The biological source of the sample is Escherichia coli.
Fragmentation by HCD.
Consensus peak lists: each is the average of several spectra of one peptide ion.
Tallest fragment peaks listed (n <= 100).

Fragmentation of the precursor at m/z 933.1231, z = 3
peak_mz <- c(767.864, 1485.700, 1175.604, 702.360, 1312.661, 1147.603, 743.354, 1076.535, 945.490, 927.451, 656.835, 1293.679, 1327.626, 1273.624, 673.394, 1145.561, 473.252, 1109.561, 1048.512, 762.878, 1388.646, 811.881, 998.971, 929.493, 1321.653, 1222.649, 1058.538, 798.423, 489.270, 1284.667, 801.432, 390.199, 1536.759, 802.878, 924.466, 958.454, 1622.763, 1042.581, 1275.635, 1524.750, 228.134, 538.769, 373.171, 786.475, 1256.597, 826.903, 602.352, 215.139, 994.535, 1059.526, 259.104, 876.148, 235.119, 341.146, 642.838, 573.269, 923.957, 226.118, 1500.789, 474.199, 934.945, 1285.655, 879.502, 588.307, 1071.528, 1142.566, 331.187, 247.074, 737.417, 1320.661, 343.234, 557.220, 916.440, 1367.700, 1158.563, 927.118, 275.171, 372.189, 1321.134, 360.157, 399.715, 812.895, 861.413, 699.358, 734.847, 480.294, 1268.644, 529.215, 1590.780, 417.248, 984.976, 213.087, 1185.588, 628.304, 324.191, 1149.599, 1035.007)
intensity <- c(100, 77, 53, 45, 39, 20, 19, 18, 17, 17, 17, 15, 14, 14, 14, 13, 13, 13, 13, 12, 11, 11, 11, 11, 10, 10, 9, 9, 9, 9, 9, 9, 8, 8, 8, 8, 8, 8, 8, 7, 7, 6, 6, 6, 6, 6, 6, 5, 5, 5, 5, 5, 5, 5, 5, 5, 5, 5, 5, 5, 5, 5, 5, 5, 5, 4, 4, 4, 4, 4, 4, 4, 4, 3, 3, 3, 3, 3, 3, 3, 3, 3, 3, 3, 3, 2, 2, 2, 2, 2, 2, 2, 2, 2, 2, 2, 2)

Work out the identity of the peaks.
PD internal	213.087
QV internal	228.134
HP internal	235.119
PDQ internal	341.146
b6++	399.715
y3	417.248
b7++	473.252
EIVF internal	489.270
b8++	538.769
PDQSE internal	557.220
b9++	588.307
y11-H2O++	628.304
b10++	656.835
b5	699.358
y6	702.360
y13-NH3++	734.847
y13++	743.354
b12++	762.878
b6	798.423
y7	801.432
y14-H2O++	802.878
y14++	811.881
b13++	826.903
y15++	861.413
precursor-H2O+++	927.118
precursor-NH3+++	927.451
y8	929.493
b15++	934.945
b7	945.490
b16++	998.971
b17++	1048.512
y9	1058.538
y9 iso1	1059.526
b8	1076.535
y10	1145.561
a9	1147.603
b9-NH3	1158.563
b9	1175.604
y11-NH3	1256.597
y11	1273.624
a10	1284.667
a10 iso1	1285.655
b10	1312.661
y22++	1321.134
y12	1388.646
y13	1485.700
b12	1524.750
y14	1622.763

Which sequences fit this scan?
#1 RHYEIVFMVHPDQSEQVPGMIER 99%

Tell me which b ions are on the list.
b5, b6, b7, b8, b9, b10, b12, b13, b15, b16 and b17.

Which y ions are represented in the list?
y3, y6, y7, y8, y9, y10, y11, y12, y13, y14, y15 and y22.

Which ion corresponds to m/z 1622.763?
Ion y14 is the peak at m/z 1622.763: the last 14 residues (HPDQSEQVPGMIER), charge 1+.

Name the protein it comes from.
Small ribosomal subunit protein bS6 (rpsF, P02358), residues 2 to 24.